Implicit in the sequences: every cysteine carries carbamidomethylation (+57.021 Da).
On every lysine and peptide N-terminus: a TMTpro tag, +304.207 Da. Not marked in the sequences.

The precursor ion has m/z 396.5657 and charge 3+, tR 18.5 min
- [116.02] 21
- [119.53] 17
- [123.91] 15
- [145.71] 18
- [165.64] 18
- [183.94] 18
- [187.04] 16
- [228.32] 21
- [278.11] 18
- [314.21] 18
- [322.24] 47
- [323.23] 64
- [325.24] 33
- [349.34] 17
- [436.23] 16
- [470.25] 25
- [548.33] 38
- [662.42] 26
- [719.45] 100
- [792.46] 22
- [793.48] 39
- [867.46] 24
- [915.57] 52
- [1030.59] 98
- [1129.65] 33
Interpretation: RPSGVPDR
Confidence: firm, 98%
PTMs: only the fixed ones
Chemical formula: C44[13C]7H87N15[15N]2O15
Theoretical neutral mass: 1186.6743 Da
Error: +0.8 ppm
Share of listed intensity explained: 37%
Bonds covered: 4 of 7
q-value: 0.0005
Precursor neutral mass: 1186.675 Da
Labelled peaks: 470.25 (z4); 662.42 (c3); 719.45 (c4); 915.57 (c6); 1030.59 (c7)

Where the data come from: The biological material was derived from Homo sapiens. Experimental condition: material: aortic valve leaflet; extract: guanidine HCl extract, glycopeptide enriched (HILIC-Z); multiplexed groups: control valve, noncalcified and calcified regions of diseased valve, pooled reference. The protease used was trypsin. These are EThcD spectra acquired on Orbitrap Ascend.